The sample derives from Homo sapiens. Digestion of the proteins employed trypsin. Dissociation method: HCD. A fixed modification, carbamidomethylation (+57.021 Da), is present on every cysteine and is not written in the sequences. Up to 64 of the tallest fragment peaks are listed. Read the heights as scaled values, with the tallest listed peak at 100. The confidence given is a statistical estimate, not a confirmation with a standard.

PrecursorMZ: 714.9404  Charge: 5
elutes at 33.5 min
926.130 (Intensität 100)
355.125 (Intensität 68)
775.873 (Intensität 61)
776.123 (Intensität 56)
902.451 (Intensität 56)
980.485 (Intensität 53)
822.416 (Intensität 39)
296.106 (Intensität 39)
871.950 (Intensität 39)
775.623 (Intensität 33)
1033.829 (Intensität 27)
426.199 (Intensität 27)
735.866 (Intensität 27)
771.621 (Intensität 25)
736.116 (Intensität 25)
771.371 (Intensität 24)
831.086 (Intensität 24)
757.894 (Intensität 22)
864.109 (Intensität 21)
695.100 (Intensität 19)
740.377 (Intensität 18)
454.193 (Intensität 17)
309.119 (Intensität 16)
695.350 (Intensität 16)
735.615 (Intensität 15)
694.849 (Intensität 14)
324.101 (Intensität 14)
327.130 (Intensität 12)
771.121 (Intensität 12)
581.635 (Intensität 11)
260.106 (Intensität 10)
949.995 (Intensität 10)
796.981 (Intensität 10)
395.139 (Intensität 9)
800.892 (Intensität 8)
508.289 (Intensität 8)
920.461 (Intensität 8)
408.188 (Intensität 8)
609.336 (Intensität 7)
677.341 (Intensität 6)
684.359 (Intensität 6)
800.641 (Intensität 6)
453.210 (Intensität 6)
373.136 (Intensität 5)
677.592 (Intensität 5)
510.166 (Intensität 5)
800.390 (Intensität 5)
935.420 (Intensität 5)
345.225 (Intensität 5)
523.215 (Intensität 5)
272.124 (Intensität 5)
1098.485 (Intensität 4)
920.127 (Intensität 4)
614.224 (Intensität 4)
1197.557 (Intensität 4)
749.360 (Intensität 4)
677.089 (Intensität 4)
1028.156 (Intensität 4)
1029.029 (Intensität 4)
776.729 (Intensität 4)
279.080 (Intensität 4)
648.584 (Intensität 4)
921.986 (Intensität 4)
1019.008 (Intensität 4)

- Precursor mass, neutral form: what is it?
  With 1.00728 as the proton mass, (m/z − 1.00728) × 5 = 3569.666 Da.

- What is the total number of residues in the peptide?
  31 residues long.

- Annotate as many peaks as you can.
  y24 3+	926.130
b4-H2O	355.125
y23 3+	902.451
y25 3+	980.485
y13 2+	822.416
internal-CY-CO	296.106
y14 2+	871.950
y26 3+	1033.829
y21 3+	831.086
y12 2+	757.894
y22 3+	864.109
y6	740.377
b5-H2O	454.193
internal-CY	324.101
y14 3+	581.635
internal-VC	260.106
y16 2+	949.995
internal-CYA	395.139
y4	508.289
y5	609.336
y11 2+	684.359
b4	373.136
internal-CYAD	510.166
y3	345.225
internal-GDV	272.124
b6-H2O	614.224
y18 2+	1029.029
y20 3+	776.729

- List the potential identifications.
  EAGDVCYADVYRDGTGVVEFVRKEDMTYAVR 99%